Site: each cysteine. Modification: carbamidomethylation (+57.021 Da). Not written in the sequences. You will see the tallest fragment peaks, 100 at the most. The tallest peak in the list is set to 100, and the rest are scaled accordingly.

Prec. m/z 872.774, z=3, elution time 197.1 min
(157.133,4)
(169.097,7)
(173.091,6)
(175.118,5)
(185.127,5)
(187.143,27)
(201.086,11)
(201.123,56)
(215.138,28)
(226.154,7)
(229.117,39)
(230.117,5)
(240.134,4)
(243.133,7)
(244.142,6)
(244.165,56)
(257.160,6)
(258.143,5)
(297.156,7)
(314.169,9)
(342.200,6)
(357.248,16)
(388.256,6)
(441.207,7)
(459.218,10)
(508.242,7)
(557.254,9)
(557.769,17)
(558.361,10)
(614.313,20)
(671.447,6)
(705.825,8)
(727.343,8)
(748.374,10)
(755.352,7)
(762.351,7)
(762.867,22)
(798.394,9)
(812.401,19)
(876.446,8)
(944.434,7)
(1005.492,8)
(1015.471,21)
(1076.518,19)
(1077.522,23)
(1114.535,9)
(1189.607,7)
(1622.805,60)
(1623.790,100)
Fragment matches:
244.17,y2 +PK
357.25,y3 +L
876.45,y7
1005.49,y8 +E
1076.52,y9 +A
1189.61,y10 +L
173.09,b2 +TA
459.22,b5 +TGQ
944.43,b10
1015.47,b11 +A
1114.54,b12 +V
226.15,y2-H2O
441.21,b5-H2O
314.17,internal LAE
557.25,internal PSTAEA
1077.52,y9 iso1
Best hit: TATGQPSTAEAVLAELAEQDFELPK
Match probability: 0.99
Theoretical neutral mass: 2615.2966 Da; Intensity explained: 29%; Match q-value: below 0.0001; Precursor neutral mass: 2615.300 Da; Residues whose order the peaks leave open: T1-A2, T3-Q5, P6-E10, L13-E15, Q19-E22, P24-K25

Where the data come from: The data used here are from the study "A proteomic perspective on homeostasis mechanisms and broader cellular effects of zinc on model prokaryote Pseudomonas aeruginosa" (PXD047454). The sample originates from Pseudomonas aeruginosa PAO1. Cell pellets lysed in HEPES/SDS, benzonase, DTT/iodoacetamide, magnetic bead (SP3-like) clean-up, trypsin digestion; C18 nanoLC 240-min gradient on Q Exactive, DDA top10 and DIA 24 m/z windows. Protease for the digest: trypsin. The data come from Q Exactive.